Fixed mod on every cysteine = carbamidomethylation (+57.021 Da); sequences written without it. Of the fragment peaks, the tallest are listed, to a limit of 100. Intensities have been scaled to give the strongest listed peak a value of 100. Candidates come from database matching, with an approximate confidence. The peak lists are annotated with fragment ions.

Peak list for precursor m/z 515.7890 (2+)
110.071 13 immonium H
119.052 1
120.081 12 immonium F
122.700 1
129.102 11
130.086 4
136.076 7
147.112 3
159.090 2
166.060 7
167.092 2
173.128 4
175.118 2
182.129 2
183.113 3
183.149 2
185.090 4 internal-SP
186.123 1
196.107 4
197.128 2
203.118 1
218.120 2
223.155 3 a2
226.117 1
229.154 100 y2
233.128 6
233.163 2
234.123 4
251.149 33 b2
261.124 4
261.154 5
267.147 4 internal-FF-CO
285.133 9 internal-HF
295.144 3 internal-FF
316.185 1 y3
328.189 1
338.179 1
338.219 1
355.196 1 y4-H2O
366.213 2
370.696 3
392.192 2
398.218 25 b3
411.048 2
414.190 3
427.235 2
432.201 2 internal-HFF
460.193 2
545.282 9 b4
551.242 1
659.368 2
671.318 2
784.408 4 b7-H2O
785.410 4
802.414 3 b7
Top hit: LHFFIGSPL
Confidence: strong
Calculated mass: 1029.5648 Da | Share of listed intensity explained: 67% | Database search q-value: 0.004 | Observed mass: 1029.563 Da | Residues the ladder does not order: L1-H2, I5-G6, P8-L9

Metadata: The digestion used trypsin. Data were collected on Q Exactive. The software merged each recognised isotope cluster into one peak at charge 1.